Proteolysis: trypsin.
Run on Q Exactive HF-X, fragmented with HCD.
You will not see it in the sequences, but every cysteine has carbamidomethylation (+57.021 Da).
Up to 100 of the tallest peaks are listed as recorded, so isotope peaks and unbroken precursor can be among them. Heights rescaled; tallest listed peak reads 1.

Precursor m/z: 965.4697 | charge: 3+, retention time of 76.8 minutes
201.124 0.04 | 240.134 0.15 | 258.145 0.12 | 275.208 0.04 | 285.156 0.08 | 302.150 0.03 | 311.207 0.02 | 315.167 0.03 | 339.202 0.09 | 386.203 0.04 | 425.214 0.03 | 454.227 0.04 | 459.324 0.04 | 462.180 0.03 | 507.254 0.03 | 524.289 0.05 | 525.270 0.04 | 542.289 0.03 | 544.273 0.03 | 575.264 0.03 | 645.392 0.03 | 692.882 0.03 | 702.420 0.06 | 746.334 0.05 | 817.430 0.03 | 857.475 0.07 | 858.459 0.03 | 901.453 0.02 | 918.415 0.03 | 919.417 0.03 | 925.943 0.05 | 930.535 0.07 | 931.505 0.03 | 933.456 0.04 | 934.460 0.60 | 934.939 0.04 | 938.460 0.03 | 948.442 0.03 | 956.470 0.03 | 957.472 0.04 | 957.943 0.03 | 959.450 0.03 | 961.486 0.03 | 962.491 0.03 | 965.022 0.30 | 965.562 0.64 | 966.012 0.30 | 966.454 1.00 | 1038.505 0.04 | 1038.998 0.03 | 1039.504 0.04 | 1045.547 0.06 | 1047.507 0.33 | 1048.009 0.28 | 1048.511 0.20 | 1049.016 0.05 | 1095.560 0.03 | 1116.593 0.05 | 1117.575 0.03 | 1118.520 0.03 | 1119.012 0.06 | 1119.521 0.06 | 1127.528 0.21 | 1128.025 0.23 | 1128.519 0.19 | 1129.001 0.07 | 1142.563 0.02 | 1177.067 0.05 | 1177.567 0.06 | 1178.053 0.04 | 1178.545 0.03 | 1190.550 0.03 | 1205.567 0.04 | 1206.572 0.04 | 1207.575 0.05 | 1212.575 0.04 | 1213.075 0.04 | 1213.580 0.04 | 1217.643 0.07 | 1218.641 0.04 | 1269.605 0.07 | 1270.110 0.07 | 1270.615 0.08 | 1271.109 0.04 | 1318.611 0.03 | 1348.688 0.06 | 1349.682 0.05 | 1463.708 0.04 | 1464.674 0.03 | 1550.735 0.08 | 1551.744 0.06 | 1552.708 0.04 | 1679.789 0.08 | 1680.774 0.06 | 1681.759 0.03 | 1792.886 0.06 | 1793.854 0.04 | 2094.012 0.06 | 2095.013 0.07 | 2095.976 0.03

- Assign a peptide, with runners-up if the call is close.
  #1 GVTVNAVCPGFIESDMTADLDQDAIKK, 0.99

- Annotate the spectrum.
  201.124 [int(VT)], 240.134 [b3-H2O], 258.145 [b3], 275.208 [y2], 285.156 [int(VNA)], 302.150 [int(PGF)], 315.167 [int(TVN)], 339.202 [b4-H2O], 386.203 [int(TVNA)], 454.227 [b5-NH3], 459.324 [y4], 462.180 [int(CPGF)], 524.289 [b6-H2O], 525.270 [b6-NH3], 542.289 [b6], 702.420 [y6], 817.430 [y7], 930.535 [y8], 938.460 [b10-NH3], 959.450 [precursor-H2O+++], 961.486 [y17-H2O++], 1038.505 [y19-H2O++], 1038.998 [y19-H2O++ isotope], 1039.504 [y19-H2O++ 2nd isotope], 1045.547 [y9], 1047.507 [y19++], 1048.009 [y19++ isotope], 1048.511 [y19++ 2nd isotope], 1049.016 [y19++ 3rd isotope], 1116.593 [y10], 1118.520 [y20-H2O++], 1119.012 [y20-NH3++], 1119.521 [y20-NH3++ isotope], 1127.528 [y20++], 1128.025 [y20++ isotope], 1128.519 [y20++ 2nd isotope], 1177.067 [y21++], 1177.567 [y21++ isotope], 1212.575 [y22++], 1213.075 [y22++ isotope], 1213.580 [y22++ 2nd isotope], 1217.643 [y11], 1218.641 [y11 isotope], 1269.605 [y23++], 1270.110 [y23++ isotope], 1270.615 [y23++ 2nd isotope], 1271.109 [y23++ 3rd isotope], 1348.688 [y12], 1349.682 [y12 isotope], 1463.708 [y13], 1550.735 [y14], 1551.744 [y14 isotope], 1679.789 [y15], 1792.886 [y16], 2094.012 [y19], 2095.013 [y19 isotope]

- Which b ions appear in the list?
  b3 and b6.

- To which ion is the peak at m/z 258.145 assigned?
  The ion observed at m/z 258.145 is b3. It represents the first 3 residues (GVT), charge 1+.

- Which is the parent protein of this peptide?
  3-oxoacyl-[acyl-carrier-protein] reductase (Esi_0002_0211, D7FQ82), residues 222 to 248.